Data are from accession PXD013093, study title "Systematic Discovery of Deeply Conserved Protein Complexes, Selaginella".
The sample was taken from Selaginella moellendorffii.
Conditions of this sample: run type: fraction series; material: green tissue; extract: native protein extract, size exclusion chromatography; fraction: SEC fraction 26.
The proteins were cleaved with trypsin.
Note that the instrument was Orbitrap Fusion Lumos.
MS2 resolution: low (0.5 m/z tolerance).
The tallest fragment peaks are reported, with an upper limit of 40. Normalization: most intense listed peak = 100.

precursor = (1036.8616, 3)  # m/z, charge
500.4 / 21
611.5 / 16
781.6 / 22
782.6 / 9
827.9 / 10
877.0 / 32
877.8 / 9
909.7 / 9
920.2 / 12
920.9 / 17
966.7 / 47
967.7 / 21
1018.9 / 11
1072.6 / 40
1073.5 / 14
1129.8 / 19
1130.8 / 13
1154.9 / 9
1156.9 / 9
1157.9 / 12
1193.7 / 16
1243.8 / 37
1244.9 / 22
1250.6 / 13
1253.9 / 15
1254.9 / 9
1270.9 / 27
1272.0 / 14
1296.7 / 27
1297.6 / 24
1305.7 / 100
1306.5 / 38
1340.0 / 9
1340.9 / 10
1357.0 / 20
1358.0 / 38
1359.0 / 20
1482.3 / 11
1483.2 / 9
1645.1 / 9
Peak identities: 611.5 = y5, 781.6 = y7, 909.7 = y8, 966.7 = y9, 1129.8 = y10, 1243.8 = y11, 1357.0 = y12, 920.2 = y18^2+, 1154.9 = y22^2+, 500.4 = b5, 1157.9 = b11, 1270.9 = b12, 1358.0 = b13, 827.9 = b17^2+, 1072.6 = b21^2+, 1253.9 = b12-NH3, 1340.9 = b13-NH3, 1340.0 = b13-H2O or y12-NH3, 782.6 = y7 isotope, 967.7 = y9 isotope, 1130.8 = y10 isotope, 1244.9 = y11 isotope, 1254.9 = b12-NH3 isotope, 1272.0 = b12 isotope, 1359.0 = b13 isotope
Assignment: SGELLPFGNLELSPAAGVLNYGQGLFEGMK (confidence 90%)
Modifications: none
Elemental formula: C141H218N34O43S
Calculated mass: 3107.5638 Da
Intensity explained: 59%
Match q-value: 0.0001
Residues the ladder does not order: S1-L5, P6-G8, N9-E11, P14-G17, G24-L25, F26-K30